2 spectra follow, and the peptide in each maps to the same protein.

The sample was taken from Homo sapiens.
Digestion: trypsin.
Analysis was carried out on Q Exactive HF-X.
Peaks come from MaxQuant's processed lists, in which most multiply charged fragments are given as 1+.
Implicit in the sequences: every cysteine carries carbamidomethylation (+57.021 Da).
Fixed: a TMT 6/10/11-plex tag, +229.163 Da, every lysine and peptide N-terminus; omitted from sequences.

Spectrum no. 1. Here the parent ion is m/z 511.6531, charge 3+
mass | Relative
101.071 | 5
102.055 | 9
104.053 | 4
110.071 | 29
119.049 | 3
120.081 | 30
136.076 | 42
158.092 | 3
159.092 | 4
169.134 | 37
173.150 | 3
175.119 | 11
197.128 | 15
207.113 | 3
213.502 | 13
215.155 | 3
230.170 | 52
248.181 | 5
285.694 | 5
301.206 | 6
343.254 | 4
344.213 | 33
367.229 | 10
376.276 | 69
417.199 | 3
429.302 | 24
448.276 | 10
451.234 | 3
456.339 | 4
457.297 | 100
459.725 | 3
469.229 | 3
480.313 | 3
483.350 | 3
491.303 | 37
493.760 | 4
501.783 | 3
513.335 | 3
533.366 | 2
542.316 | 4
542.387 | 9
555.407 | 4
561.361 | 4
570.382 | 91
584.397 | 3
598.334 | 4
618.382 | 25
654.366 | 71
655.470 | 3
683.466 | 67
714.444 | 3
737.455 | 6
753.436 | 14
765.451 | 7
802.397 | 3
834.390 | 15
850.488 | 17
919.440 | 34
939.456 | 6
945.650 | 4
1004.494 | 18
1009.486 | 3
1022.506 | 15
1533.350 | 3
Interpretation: NIILPVYDK
Probability correct: 99%
Fragment assignments:
Y immonium	136.076
int PV-CO	169.134
int PV	197.128
tag ion	230.170
b1	344.213
y1	376.276
a2	429.302
b2	457.297
y2	491.303
a3	542.387
b3	570.382
y3	654.366
a4	655.470
b4	683.466
y4	753.436
y5	850.488

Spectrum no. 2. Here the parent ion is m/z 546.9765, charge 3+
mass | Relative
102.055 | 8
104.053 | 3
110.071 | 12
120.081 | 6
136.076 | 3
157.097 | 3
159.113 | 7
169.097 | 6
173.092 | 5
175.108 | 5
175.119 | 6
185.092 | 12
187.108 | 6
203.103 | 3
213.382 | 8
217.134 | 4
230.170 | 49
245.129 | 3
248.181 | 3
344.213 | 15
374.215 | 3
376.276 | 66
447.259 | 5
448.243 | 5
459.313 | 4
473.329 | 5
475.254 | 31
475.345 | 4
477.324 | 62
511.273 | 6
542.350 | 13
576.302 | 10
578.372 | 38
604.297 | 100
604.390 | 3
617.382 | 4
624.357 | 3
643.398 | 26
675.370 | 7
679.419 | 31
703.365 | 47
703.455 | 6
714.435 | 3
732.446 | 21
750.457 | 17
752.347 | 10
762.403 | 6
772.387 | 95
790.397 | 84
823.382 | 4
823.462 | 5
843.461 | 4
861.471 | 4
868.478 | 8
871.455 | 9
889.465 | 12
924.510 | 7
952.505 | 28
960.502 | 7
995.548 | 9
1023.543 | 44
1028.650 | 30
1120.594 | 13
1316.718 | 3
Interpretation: NMEVSVATTTK
Probability correct: 99%
Fragment assignments:
E immonium	102.055
M immonium	104.053
int VS-CO	159.113
int VS-H2O	169.097
int AT	173.092
int TT-CO	175.108
int TT-H2O	185.092
int VS	187.108
int TT	203.103
tag ion	230.170
b1	344.213
y1	376.276
a2	447.259
y2-H2O	459.313
b2	475.254
y2	477.324
a3	576.302
y3	578.372
b3	604.297
a4	675.370
y4	679.419
b4	703.365
y5-H2O	732.446
y5	750.457
a5	762.403
b5-H2O	772.387
b5	790.397
a6	861.471
b6-H2O	871.455
b6	889.465
b7	960.502

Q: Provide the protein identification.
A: Apolipoprotein B-100 (APOB, P04114).